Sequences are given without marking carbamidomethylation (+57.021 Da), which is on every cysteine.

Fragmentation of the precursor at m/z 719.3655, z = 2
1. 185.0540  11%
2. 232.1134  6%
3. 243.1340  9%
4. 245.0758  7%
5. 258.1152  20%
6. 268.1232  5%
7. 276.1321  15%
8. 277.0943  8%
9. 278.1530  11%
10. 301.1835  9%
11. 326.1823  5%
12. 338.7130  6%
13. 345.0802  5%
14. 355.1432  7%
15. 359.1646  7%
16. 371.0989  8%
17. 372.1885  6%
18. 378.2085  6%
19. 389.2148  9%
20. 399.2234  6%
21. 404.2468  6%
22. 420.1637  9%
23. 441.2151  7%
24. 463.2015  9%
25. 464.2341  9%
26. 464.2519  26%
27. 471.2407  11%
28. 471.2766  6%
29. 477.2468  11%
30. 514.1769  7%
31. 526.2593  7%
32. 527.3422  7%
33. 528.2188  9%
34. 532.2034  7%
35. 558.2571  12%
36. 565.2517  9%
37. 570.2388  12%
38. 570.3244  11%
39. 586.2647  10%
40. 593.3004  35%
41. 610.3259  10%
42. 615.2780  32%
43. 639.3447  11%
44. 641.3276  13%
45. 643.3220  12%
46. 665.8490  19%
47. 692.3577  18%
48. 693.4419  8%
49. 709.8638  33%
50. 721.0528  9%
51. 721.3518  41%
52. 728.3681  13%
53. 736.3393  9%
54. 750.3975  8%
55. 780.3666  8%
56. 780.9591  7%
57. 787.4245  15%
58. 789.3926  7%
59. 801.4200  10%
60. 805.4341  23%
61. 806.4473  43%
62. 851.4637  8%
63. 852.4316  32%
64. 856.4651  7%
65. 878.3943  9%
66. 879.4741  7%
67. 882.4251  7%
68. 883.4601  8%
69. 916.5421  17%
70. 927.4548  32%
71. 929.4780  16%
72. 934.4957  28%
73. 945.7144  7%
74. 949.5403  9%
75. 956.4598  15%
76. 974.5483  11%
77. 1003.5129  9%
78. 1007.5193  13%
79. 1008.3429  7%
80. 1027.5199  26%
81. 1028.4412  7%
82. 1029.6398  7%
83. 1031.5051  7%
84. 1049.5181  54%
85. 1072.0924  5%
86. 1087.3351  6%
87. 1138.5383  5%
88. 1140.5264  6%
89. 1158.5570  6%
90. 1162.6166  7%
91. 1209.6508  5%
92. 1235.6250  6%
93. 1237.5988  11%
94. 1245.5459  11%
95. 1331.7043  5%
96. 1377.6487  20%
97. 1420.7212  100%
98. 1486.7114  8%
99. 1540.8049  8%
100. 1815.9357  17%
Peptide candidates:
#1 QFIDQ(deam)LVESVMK [almost certain, 99%]
Modifications: deamidation on Q5; Calculated monoisotopic mass: 1436.7221 Da; Precursor mass error: -3.9 ppm; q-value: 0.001; Order taken from the database: Q1-F2, S9-V10, M11-K12
Interpreted peaks: 276.1321 b2 | 278.1530 y2 | 372.1885 b3-NH3 | 389.2148 b3 | 464.2519 y4 | 471.2407 IDQ(deam)L internal | 593.3004 y5 | 615.2780 b5-H2O | 692.3577 y6 | 728.3681 b6-H2O | 787.4245 y7-H2O | 805.4341 y7 | 934.4957 y8 | 956.4598 b8-H2O | 1031.5051 y9-H2O | 1049.5181 y9 | 1162.6166 y10

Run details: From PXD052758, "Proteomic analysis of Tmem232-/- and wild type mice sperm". Source organism: Mus musculus. Experimental condition: material: sperm from caudal epididymis; time: 8 weeks old; multiplexed genotypes: Tmem232 knockout and wild type. Proteolytic enzyme: trypsin. Note that the instrument was timsTOF Pro. Fragments with a clear isotope pattern were recalculated as singly charged ions.